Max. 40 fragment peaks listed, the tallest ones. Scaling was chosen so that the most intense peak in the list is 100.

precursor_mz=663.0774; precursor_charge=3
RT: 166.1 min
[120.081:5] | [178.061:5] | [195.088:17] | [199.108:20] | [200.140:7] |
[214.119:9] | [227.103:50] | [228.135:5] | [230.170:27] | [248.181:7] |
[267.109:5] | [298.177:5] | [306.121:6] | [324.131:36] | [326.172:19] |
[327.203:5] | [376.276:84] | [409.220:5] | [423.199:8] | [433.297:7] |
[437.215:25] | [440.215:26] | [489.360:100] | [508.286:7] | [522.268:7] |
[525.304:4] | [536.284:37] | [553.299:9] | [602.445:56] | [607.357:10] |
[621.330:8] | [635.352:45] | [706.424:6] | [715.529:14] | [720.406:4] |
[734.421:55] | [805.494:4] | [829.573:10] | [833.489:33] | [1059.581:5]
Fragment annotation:
  376.276 y1 +K(tmt)
  489.360 y2 +L
  602.445 y3 +L
  715.529 y4 +L
  829.573 y5 +N
  195.088 b2 +GH
  324.131 b3 +E
  437.215 b4 +I
  536.284 b5 +V
  635.352 b6 +V
  734.421 b7 +V
  833.489 b8 +V
  1059.581 b10 +PE
  306.121 b3-H2O
  409.220 a4
  508.286 a5
  607.357 a6
  706.424 a7
  805.494 a8
  199.108 int PE-CO
  200.140 int NL-CO
  214.119 int VN
  227.103 int PE
  228.135 int NL
  267.109 int HE
  326.172 int VPE
  327.203 int VNL
  440.215 int PEVN
  553.299 int PEVNL
  230.170 cleaved tag
Matches:
1) GHEIVVVVPEVNLLLK(tmt), probability 99%
Modified residues: a TMT 6/10/11-plex tag on K16
Formula: C90[13C]4H160N21[15N]O24
Calculated monoisotopic mass: 1986.2080 Da
Precursor mass error: +1.2 ppm
Explained intensity: 92%
Bonds covered: 13 of 15
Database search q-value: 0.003

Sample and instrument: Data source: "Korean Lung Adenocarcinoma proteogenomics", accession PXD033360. Species sampled: Homo sapiens. Sample details: material: lung tissue; clinical group: never-smoker lung adenocarcinoma without EGFR or ALK alteration; extract: tryptic peptides, high-pH reversed-phase fraction, global proteome; fraction: 23. Digest: trypsin. Tandem mass spectra were obtained on Q Exactive by means of HCD fragmentation.